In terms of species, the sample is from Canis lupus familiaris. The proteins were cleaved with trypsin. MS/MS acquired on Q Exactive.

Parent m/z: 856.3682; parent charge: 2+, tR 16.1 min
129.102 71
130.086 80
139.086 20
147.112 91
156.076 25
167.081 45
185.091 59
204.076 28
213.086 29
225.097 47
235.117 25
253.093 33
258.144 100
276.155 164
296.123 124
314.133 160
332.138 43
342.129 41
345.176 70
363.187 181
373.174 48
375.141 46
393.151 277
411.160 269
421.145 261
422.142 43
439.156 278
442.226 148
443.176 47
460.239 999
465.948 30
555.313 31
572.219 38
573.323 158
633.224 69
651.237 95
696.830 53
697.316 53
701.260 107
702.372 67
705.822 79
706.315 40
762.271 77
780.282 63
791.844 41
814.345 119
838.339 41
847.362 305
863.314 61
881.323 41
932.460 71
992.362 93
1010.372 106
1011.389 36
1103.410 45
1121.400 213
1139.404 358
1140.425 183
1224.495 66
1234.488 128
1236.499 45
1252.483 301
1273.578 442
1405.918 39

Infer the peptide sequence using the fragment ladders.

For the precursor at m/z 856.3682 in charge state 2+, the neutral mass is 1710.722 Da.

Starting from water plus a proton (19.018), the y series reads from the C-terminus:
y1 147.112: +128.094 = K
y2 276.155: +129.043 = E
y3 363.187: +87.032 = S
y4 460.239: +97.052 = P
y5 573.323: +113.084 = L/I
y6 702.372: +129.049 = E
y8 932.460: +230.088 = a gap that fits E + T (order open)
y? 1273.578: +341.118 = residues not identified by this step
Step from the final y ion to the whole peptide (MH+): 438.15 = residues not identified by this step

Start at 1.007 (a proton) and follow the b series from the N-terminus:
b? 439.156: +438.149 = residues not identified by this step
b? 651.237: +212.081 = a gap that fits D + P (order open)
b? 780.282: +129.045 = E
b? 881.323: +101.041 = T
b? 1010.372: +129.049 = E
b? 1139.404: +129.032 = E
b? 1252.483: +113.079 = L/I

These singly charged ions give only part of the sequence: [438.149 Da][212.081 Da]ETEELPSEK. Leu and Ile weigh the same, so both are written L.

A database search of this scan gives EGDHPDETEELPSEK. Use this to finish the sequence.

438.149 Da is EGDH, whose residues add up to 438.150.
212.081 Da is PD, whose residues add up to 212.080.
The peptide's calculated mass is 1710.722 Da.

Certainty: 0.99
Identified fragments: [(147.112, "y1"), (276.155, "y2"), (363.187, "y3"), (460.239, "y4"), (573.323, "y5"), (702.372, "y6"), (932.460, "y8"), (1273.578, "y11"), (705.822, "y12++"), (791.844, "y14++"), (439.156, "b4"), (651.237, "b6"), (780.282, "b7"), (881.323, "b8"), (1010.372, "b9"), (1139.404, "b10"), (1252.483, "b11"), (129.102, "y1-H2O"), (130.086, "y1-NH3"), (258.144, "y2-H2O"), (345.176, "y3-H2O"), (442.226, "y4-H2O"), (555.313, "y5-H2O"), (697.316, "y12-NH3++"), (421.145, "b4-H2O"), (633.224, "b6-H2O"), (762.271, "b7-H2O"), (863.314, "b8-H2O"), (992.362, "b9-H2O"), (1121.400, "b10-H2O"), (1234.488, "b11-H2O"), (411.160, "a4"), (1224.495, "a11"), (847.362, "precursor-H2O++"), (167.081, "internal-PS-H2O"), (185.091, "internal-PS"), (213.086, "internal-PD"), (225.097, "internal-DH-CO"), (235.117, "internal-HP"), (253.093, "internal-DH"), (296.123, "internal-PSE-H2O"), (314.133, "internal-PSE"), (342.129, "internal-PDE"), (443.176, "internal-PDET"), (572.219, "internal-PDETE"), (701.260, "internal-PDETEE")]